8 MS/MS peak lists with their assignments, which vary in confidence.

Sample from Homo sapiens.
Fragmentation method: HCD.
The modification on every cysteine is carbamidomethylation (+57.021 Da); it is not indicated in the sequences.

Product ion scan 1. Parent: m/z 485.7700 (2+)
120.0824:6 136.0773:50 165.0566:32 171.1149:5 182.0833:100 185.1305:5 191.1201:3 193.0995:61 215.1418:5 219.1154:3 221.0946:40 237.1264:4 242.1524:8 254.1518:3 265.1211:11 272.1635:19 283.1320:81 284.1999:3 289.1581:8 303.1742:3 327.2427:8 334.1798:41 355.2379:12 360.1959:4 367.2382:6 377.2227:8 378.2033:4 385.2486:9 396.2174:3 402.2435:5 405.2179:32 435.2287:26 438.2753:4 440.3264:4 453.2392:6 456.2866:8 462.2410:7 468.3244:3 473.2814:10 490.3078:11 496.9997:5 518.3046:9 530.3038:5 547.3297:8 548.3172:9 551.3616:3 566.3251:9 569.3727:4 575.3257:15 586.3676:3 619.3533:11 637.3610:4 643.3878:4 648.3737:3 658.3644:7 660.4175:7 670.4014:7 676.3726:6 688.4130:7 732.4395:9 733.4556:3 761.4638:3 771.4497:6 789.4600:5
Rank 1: GYLALGLTY [secure]
PTMs: none
Calculated mass: 969.5171 Da
Matched peaks:
y1	182.0833
y2	283.1320
y3	396.2174
y4	453.2392
y5	566.3251
y6	637.3610
b2	221.0946
b3	334.1798
b4	405.2179
b5	518.3046
b6	575.3257
b7	688.4130
b8	789.4600
y2-H2O	265.1211
y3-H2O	378.2033
y4-H2O	435.2287
y5-H2O	548.3172
y6-H2O	619.3533
y7-H2O	732.4395
b7-H2O	670.4014
b8-H2O	771.4497
a2	193.0995
a4	377.2227
a5	490.3078
a6	547.3297
a7	660.4175
a8	761.4638
internal LG	171.1149
internal LA	185.1305
internal LT	215.1418
internal ALG	242.1524
internal GLT-H2O	254.1518
internal GLT	272.1635
internal LGL	284.1999
internal LALG	355.2379
internal LGLT	385.2486
imm Y	136.0773

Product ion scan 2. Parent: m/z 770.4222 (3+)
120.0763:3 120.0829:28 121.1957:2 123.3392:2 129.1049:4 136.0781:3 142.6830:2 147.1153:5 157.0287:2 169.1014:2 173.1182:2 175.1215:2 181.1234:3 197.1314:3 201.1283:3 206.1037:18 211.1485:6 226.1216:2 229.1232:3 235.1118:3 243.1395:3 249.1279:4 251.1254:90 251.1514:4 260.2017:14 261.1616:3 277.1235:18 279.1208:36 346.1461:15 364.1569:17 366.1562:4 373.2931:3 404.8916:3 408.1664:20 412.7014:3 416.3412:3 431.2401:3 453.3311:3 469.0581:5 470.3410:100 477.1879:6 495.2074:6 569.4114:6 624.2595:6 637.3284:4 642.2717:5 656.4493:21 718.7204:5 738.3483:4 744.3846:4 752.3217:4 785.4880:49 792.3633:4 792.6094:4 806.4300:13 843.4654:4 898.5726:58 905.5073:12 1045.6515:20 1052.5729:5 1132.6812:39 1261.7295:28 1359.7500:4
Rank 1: [+43.0058]-N[+0.9840]AKKRKMFESFIESVPLLK [uncertain]; alternatively [+43.0058]-NAKKRKMFESFIESVPLLK as its M+1 isotope [outside chance]
Protein: cAMP-dependent protein kinase type II-alpha regulatory subunit (PRKAR2A, P13861)
Matched peaks for the leading candidate:
y1	147.1153
y2	260.2017
y4	470.3410
y5	569.4114
y6	656.4493
y7	785.4880
y8	898.5726
y9	1045.6515
y10	1132.6812
y11	1261.7295
y1-H2O	129.1049
internal FES-H2O	346.1461
internal FES	364.1569
internal MFE	408.1664
imm F	120.0829

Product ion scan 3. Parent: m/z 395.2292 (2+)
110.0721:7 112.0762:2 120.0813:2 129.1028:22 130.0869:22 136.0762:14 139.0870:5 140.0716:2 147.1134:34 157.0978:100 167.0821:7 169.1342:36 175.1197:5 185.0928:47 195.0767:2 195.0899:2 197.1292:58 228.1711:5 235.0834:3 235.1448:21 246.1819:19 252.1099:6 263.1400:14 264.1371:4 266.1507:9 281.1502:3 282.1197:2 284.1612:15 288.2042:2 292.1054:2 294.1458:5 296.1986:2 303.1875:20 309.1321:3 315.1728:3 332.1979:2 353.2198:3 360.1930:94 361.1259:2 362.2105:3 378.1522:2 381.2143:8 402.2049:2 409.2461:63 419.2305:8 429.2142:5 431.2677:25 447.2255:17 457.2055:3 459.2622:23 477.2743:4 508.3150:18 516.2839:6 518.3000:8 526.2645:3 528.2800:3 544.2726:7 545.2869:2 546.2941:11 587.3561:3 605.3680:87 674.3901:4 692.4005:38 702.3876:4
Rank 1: PSPVYVK [secure]
PTMs: none
Calculated mass: 788.4432 Da
Matched peaks:
y1	147.1134
y2	246.1819
y3	409.2461
y4	508.3150
y5	605.3680
y5++	303.1875
y6	692.4005
b2	185.0928
b4	381.2143
y1-H2O	129.1028
y1-NH3	130.0869
y2-H2O	228.1711
y6-H2O	674.3901
b2-H2O	167.0821
b3-H2O	264.1371
b5-H2O	526.2645
a2	157.0978
a4	353.2198
internal PV-CO	169.1342
internal PV	197.1292
internal VY-CO	235.1448
internal VY	263.1400
internal SPV-H2O	266.1507
internal SPV	284.1612
internal PVY	360.1930
internal VYV	362.2105
internal SPVY	447.2255
internal PVYV	459.2622
imm Y	136.0762

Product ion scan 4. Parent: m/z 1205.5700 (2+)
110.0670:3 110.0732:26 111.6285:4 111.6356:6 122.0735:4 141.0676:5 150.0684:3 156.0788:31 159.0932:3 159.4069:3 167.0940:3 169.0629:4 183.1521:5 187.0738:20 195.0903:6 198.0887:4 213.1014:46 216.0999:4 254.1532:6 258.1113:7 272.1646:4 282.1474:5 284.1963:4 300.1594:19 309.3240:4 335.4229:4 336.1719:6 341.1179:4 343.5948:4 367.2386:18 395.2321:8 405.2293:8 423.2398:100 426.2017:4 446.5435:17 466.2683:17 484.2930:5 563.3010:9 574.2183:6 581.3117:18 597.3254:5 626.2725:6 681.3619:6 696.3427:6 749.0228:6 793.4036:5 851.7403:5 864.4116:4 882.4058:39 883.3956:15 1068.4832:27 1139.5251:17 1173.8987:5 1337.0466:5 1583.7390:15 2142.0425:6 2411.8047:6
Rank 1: EGLLASGAEGGDLTAWGEDGTPLGH [probable]
PTMs: none
Calculated mass: 2409.1084 Da
Protein: WD repeat-containing protein 53 (WDR53, Q7Z5U6)
Matched peaks:
y1	156.0788
y2	213.1014
y4	423.2398
y6	581.3117
y7	696.3427
y9	882.4058
y10	1068.4832
y11	1139.5251
b2	187.0738
b3	300.1594
y2-H2O	195.0903
y4-H2O	405.2293
y6-H2O	563.3010
b2-H2O	169.0629
b3-H2O	282.1474
b4-H2O	395.2321
b5-H2O	466.2683
b8-H2O	681.3619
a3	272.1646
internal ASG-H2O	198.0887
internal ASG	216.0999
internal GAE	258.1113
imm H	110.0732
imm W	159.0932

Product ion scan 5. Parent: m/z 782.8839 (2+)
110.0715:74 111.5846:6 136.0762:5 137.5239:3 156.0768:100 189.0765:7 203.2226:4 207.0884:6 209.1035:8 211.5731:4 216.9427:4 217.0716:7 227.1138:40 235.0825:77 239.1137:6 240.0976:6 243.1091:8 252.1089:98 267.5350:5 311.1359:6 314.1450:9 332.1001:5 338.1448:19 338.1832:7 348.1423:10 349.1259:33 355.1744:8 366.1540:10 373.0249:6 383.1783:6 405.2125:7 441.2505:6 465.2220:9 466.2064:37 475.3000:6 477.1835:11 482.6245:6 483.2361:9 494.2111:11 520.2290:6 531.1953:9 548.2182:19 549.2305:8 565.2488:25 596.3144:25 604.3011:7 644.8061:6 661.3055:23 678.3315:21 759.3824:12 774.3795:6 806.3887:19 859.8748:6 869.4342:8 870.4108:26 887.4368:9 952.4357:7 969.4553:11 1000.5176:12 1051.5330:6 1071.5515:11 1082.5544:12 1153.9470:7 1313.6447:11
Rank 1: NHNQAIQYLQQAH [secure]
PTMs: none
Calculated mass: 1563.7542 Da
Protein: Tetratricopeptide repeat protein 23-like (TTC23L, Q6PF05)
Matched peaks:
y1	156.0768
y2	227.1138
y3	355.1744
y4	483.2361
y5	596.3144
y6	759.3824
y7	887.4368
y8	1000.5176
y9	1071.5515
y11	1313.6447
b2	252.1089
b3	366.1540
b4	494.2111
b5	565.2488
b6	678.3315
b7	806.3887
b8	969.4553
y2-H2O	209.1035
y3-NH3	338.1448
y4-H2O	465.2220
y4-NH3	466.2064
y7-NH3	870.4108
b2-NH3	235.0825
b3-H2O	348.1423
b3-NH3	349.1259
b4-NH3	477.1835
b5-NH3	548.2182
b6-NH3	661.3055
b8-NH3	952.4357
prec-NH3++	774.3795
internal NQ	243.1091
internal NQA	314.1450
internal IQY	405.2125
imm H	110.0715
imm Y	136.0762

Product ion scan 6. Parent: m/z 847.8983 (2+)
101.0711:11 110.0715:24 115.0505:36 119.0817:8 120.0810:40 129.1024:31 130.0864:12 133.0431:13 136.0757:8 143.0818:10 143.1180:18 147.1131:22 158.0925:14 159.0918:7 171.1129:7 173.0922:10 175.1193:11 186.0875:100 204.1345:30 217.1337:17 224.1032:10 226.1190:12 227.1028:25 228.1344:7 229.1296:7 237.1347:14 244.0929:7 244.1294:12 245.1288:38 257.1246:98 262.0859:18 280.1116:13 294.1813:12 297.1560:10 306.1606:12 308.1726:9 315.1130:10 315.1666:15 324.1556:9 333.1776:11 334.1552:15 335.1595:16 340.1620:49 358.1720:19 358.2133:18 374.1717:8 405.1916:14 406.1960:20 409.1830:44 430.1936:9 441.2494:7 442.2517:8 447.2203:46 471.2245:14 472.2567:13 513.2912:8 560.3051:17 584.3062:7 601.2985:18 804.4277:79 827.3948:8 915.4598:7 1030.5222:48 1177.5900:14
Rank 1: [+43.0058]-AAATCFPEPFINEGK [secure]
PTMs: carbamylation on the N-terminus
Calculated mass: 1693.7770 Da
Protein: ATP-dependent RNA helicase A (DHX9, Q08211)
Matched peaks:
y1	147.1131
y2	204.1345
y3	333.1776
y4	447.2203
y5	560.3051
y7	804.4277
y9	1030.5222
y10	1177.5900
b1	115.0505
b2	186.0875
b3	257.1246
b4	358.1720
y1-H2O	129.1024
y1-NH3	130.0864
y3-H2O	315.1666
y4-NH3	430.1936
y8-H2O	915.4598
b4-H2O	340.1620
a2	158.0925
a3	229.1296
internal AA	143.0818
internal AT	173.0922
internal FP-CO	217.1337
internal AAT-H2O	226.1190
internal PE	227.1028
internal IN	228.1344
internal NE	244.0929
internal AAT	244.1294
internal FP	245.1288
internal TC	262.0859
internal PEP	324.1556
internal PFI	358.2133
internal FPE	374.1717
internal FPEP	471.2245
internal PFIN	472.2567
internal PEPFI	584.3062
internal PFINE	601.2985
imm F	120.0810
imm C(cam)	133.0431

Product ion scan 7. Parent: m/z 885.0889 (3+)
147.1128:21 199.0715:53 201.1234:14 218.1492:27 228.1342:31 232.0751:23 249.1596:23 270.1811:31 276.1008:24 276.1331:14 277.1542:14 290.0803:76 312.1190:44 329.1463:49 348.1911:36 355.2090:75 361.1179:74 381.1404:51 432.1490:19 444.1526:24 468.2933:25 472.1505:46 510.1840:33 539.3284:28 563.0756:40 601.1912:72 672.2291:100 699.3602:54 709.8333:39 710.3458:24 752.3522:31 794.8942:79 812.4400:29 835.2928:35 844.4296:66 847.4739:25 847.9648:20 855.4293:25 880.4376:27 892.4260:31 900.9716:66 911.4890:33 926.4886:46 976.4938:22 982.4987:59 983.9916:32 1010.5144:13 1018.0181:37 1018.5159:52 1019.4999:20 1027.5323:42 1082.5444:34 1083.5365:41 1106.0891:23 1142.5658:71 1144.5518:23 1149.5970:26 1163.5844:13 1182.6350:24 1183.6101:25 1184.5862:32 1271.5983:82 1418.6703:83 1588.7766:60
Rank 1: QEACEAYLVGLFEDTNLCAIHAK as its M+1 isotope [probable]
PTMs: only the fixed ones
Calculated mass: 2651.2360 Da
Protein: Histone H3.1 (H3C1, P68431)
Matched peaks:
y1	147.1128
y2	218.1492
y3	355.2090
y4	468.2933
y5	539.3284
y6	699.3602
y7	812.4400
y8	926.4886
y9	1027.5323
y10	1142.5658
y11	1271.5983
y12	1418.6703
y12++	709.8333
y14	1588.7766
y14++	794.8942
y15++	844.4296
y16++	900.9716
y17++	982.4987
y18++	1018.0181
y19++	1082.5444
b3	329.1463
y2-NH3	201.1234
y9-NH3	1010.5144
b3-NH3	312.1190
b4-NH3	472.1505
b5-NH3	601.1912
b6-NH3	672.2291
b7-NH3	835.2928
internal NL	228.1342
internal AC	232.0751
internal YL-CO	249.1596
internal LVG	270.1811
internal YL	277.1542
internal CE	290.0803
internal AYL	348.1911
internal EAC	361.1179
y18++ isotope	1018.5159

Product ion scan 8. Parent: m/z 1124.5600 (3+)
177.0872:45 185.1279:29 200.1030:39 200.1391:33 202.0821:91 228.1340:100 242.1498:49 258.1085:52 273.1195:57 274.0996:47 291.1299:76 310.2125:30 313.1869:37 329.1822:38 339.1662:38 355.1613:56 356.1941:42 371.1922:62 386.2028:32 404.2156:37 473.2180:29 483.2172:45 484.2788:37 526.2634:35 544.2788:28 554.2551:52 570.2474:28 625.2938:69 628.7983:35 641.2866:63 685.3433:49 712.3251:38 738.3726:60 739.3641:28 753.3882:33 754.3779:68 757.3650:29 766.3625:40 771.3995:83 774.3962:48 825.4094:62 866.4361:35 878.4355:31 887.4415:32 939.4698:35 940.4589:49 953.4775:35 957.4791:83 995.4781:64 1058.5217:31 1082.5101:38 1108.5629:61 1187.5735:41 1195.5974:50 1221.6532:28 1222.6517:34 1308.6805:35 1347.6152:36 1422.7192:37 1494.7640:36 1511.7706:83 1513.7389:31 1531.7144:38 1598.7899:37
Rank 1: QVQTSGGLWTECIAQLSPEQQAAIQELLNSA as its M+1 isotope [probable]
PTMs: only the fixed ones
Calculated mass: 3369.6511 Da
Protein: Importin-5 (IPO5, O00410)
Matched peaks:
y2	177.0872
y3	291.1299
y4	404.2156
y7	774.3962
y14	1511.7706
y15	1598.7899
b2	228.1340
b3	356.1941
b5	544.2788
b8	771.3995
b9	957.4791
b10	1058.5217
b11	1187.5735
b12	1347.6152
b14	1531.7144
y3-H2O	273.1195
y3-NH3	274.0996
y4-H2O	386.2028
y7-NH3	757.3650
y14-NH3	1494.7640
b3-NH3	339.1662
b5-H2O	526.2634
b7-NH3	641.2866
b8-H2O	753.3882
b8-NH3	754.3779
b9-H2O	939.4698
b9-NH3	940.4589
b14-H2O	1513.7389
a2	200.1391
internal IA	185.1279
internal AQ	200.1030
internal NS	202.0821
internal QL	242.1498
internal EQ	258.1085
internal IAQ	313.1869
internal VQT	329.1822
internal PEQ	355.1613
internal IQE	371.1922
internal CIAQ	473.2180
internal PEQQ	483.2172
internal IQEL	484.2788
internal PEQQA	554.2551
internal PEQQAA	625.2938